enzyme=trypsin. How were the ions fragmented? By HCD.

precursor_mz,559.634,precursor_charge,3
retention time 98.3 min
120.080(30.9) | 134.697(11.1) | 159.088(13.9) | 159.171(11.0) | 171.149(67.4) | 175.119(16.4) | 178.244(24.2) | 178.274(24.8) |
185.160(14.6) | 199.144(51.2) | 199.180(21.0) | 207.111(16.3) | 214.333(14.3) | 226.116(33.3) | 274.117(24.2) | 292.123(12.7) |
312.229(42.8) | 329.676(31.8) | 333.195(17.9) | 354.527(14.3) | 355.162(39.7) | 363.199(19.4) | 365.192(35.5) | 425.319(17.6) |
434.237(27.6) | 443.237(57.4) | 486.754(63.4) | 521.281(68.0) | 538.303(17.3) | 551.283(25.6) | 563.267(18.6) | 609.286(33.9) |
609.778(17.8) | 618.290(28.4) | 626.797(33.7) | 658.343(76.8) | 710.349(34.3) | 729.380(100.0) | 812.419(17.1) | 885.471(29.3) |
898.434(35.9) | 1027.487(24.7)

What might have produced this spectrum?
VVLLPQESTFETWK [very high, 99%]

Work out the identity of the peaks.
333.20 -> y2 | 434.24 -> y3 | 710.35 -> y5 | 898.43 -> y7 | 1027.49 -> y8 | 626.80 -> y10 2+ | 199.14 -> b2 | 312.23 -> b3 | 425.32 -> b4 | 618.29 -> y10-NH3 2+ | 171.15 -> a2 | 355.16 -> PQE internal | 120.08 -> imm. F